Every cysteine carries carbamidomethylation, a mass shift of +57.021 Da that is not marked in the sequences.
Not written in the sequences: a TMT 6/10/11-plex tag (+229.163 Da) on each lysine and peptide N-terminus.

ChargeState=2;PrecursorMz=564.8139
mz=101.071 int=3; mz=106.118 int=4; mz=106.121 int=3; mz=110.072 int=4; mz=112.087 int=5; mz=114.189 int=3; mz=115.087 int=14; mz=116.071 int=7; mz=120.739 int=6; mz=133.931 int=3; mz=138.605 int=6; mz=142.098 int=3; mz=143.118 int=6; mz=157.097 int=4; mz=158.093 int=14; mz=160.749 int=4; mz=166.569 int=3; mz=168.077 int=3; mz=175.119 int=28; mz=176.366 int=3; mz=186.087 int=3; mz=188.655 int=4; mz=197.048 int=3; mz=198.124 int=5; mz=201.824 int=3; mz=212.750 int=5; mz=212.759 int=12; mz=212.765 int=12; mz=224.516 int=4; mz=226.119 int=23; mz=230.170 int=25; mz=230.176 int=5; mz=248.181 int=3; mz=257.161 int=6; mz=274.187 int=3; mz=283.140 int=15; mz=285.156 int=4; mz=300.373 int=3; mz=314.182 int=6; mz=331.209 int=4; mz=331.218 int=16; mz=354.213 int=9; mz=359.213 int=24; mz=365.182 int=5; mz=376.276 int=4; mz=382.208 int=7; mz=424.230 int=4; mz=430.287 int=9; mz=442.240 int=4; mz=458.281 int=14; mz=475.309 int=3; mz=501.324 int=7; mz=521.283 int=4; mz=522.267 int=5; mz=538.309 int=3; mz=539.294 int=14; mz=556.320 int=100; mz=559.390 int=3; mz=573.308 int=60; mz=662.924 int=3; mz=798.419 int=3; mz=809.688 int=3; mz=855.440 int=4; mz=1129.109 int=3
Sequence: EVDPQGVR
Posterior probability: 99%
Other possibilities: none close
Chemical formula: C45[13C]4H82N13[15N]O16
Theoretical neutral mass: 1127.6138 Da
Matched intensity: 69%
Cleavages seen: 6 of 7
Labelled peaks: y1 (175.12) | y2 (274.19) | y3 (331.21) | y5 (556.32) | b1 (359.21) | b2 (458.28) | b3 (573.31) | b5 (798.42) | b6 (855.44) | y1-NH3 (158.09) | y2-NH3 (257.16) | y3-NH3 (314.18) | y4-NH3 (442.24) | y5-NH3 (539.29) | a1 (331.22) | a2 (430.29) | int GV (157.10) | int QG (186.09) | int PQ-CO (198.12) | int PQ (226.12) | int PQG (283.14) | int QGV (285.16) | int PQGV (382.21) | immonium Q (101.07) | immonium R-NH3 (112.09) | tag ion (230.17)

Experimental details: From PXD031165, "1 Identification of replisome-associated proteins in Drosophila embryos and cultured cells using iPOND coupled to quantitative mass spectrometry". The biological material was derived from Drosophila melanogaster. Experimental condition: material: whole embryos; time: 3-5 h after egg laying (post-MZT); extract: iPOND streptavidin pull-down of EdU-labelled nascent chromatin; multiplexed conditions: EdU pulse and thymidine chase replicates. Enzyme used for proteolysis: trypsin. Fragmentation method: HCD.